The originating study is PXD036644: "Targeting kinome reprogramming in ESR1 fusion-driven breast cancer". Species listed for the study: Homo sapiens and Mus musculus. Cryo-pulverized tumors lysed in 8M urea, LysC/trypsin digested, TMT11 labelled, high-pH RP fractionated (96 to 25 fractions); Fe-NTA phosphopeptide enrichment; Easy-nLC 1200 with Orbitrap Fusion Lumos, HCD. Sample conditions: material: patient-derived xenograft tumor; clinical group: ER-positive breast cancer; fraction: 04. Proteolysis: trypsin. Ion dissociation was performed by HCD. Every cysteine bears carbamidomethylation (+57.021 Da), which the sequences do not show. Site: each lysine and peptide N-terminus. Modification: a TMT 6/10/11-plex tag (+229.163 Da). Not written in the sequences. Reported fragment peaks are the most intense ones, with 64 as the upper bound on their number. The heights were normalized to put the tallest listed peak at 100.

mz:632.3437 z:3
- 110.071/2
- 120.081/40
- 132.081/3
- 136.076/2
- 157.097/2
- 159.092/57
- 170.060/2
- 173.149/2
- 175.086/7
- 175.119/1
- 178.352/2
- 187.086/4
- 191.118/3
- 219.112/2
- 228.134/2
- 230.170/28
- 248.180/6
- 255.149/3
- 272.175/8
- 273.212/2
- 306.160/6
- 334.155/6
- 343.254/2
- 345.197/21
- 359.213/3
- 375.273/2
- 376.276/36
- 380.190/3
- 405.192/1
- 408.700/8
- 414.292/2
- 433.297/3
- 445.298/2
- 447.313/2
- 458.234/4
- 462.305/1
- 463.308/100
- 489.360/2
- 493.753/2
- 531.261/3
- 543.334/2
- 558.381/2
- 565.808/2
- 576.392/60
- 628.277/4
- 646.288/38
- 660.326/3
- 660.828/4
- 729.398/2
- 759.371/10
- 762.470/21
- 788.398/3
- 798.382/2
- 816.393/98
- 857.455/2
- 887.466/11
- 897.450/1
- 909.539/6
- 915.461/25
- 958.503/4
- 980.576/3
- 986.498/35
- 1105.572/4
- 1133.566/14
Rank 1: N[Deamidated]GEDLGVAFWISK
Reliability: 90%
Theoretical neutral mass: 1894.0242 Da | Share of listed intensity explained: 88% | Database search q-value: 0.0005 | Source protein: Heterogeneous nuclear ribonucleoprotein U-like protein 2 (HNRNPUL2, Q1KMD3) | Observed mass: 1894.009 Da | Order taken from the database: G2-E3
Peak identities:
mz,ion
120.081,Imm-F
157.097,int GV
159.092,Imm-W
191.118,int AF-CO
219.112,int AF
228.134,int GVA
230.170,whole tag
306.160,int FW-CO
334.155,int FW
345.197,b1
376.276,y1
405.192,int AFW
445.298,y2-H2O
463.308,y2
531.261,b3
558.381,y3-H2O
576.392,y3
628.277,b4-H2O
646.288,b4
759.371,b5
762.470,y4
788.398,a6
798.382,b6-H2O
816.393,b6
887.466,a7
897.450,b7-H2O
909.539,y5
915.461,b7
958.503,a8
980.576,y6
986.498,b8
1105.572,a9
1133.566,b9